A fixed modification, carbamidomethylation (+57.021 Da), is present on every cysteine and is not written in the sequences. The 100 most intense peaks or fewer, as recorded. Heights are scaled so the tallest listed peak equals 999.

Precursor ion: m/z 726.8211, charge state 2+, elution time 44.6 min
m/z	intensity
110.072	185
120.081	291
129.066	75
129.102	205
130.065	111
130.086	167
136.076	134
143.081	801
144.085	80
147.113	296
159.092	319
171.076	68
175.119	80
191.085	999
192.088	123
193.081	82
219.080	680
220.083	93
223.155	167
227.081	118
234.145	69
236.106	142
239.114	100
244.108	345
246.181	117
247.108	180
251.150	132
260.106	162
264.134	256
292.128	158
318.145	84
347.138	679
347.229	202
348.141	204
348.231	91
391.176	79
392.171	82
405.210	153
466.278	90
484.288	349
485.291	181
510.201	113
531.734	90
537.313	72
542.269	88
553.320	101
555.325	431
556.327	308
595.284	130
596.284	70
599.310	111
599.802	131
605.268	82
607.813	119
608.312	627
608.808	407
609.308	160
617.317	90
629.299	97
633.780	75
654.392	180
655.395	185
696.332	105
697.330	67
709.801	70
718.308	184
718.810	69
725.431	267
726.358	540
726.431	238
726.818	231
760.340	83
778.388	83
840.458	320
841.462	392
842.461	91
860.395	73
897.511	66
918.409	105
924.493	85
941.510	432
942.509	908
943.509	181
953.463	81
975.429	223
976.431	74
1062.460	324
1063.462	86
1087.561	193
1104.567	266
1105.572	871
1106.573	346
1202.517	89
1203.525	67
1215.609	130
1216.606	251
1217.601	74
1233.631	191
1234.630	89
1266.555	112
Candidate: WGFSGGTMSHGNSK
Estimated probability: 99%
Modified residues: none | Chemical formula: C62H89N19O20S | Backbone bonds with an ion: 11 of 13 | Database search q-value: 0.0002
Ion assignments: 147.113 (y1), 234.145 (y2), 405.210 (y4), 542.269 (y5), 629.299 (y6), 760.340 (y7), 918.409 (y9), 975.429 (y10), 1062.460 (y11), 531.734 (y11(2+)), 605.268 (y12(2+)), 1266.555 (y13), 633.780 (y13(2+)), 244.108 (b2), 391.176 (b3), 129.102 (y1-H2O), 130.086 (y1-NH3), 718.308 (prec-NH3(2+)), 726.818 (prec(2+)), 110.072 (imm(H)), 120.081 (imm(F)), 159.092 (imm(W)), 718.810 (prec-NH3(2+) 13C), 976.431 (y10 13C), 1063.462 (y11 13C)
Probable second peptide in the scan: SMQYTDAVAHTVK/2 at m/z 725.85, with 219.080 (b2), 246.181 (y2), 347.138 (b3), 347.229 (y3), 484.288 (y4), 510.201 (b4), 555.325 (y5), 654.392 (y6), 725.431 (y7), 840.458 (y8), 941.510 (y9), 1104.567 (y10)

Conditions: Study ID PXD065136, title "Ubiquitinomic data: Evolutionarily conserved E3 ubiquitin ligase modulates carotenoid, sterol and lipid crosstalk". Species of origin: Phaffia rhodozyma. Proteins were extracted from 12 h cultures in urea buffer, alkylated with iodoacetamide, digested with trypsin and desalted on C18. K-ε-GG peptides were enriched by antibody. Analysis used nanoLC C18 on a Q Exactive HF-X in positive mode, DDA top20 with HCD. Conditions of this sample: strain: CBS 6938; genotype: wild type; material: cells; time: 12 h culture; extract: K-ε-GG ubiquitin remnant peptide enrichment. Protein digestion was performed with trypsin. Mass spectrometer Q Exactive HF-X, fragmentation HCD.